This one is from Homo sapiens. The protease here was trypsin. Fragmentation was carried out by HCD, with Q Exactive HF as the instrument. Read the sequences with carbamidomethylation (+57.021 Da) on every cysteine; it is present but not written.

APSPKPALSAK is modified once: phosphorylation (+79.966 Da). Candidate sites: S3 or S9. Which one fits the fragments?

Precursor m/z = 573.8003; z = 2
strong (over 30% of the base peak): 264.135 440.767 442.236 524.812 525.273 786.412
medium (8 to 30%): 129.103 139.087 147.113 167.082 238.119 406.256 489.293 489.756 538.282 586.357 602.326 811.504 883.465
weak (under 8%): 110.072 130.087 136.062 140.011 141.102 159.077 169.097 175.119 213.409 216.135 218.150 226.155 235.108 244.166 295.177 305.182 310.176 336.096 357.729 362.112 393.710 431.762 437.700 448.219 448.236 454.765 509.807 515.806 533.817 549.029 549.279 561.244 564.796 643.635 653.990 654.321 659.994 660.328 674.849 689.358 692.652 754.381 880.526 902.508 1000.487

The peptide is APS(ph)PKPALSAK; the site is S3. The signal assigned to y8²⁺ at 406.256, y6 at 586.357 and y8 at 811.504 is compatible with S3 and not with S9.

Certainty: high, 99%
Annotation: 129.103 (y1-H2O), 130.087 (y1-NH3), 141.102 (a2), 147.113 (y1), 169.097 (b2), 218.150 (y2), 238.119 (b3-H3PO4), 305.182 (y3), 336.096 (b3), 357.729 (y7²⁺), 362.112 (int. PS(ph)P), 406.256 (y8²⁺), 440.767 (y9-H3PO4²⁺), 489.293 (y10-H3PO4²⁺), 489.756 (y9²⁺), 524.812 (parent-H3PO4²⁺), 538.282 (y10²⁺), 561.244 (b5), 564.796 (parent-H2O²⁺), 586.357 (y6), 811.504 (y8), 880.526 (y9-H3PO4), 902.508 (b10-H3PO4), 1000.487 (b10)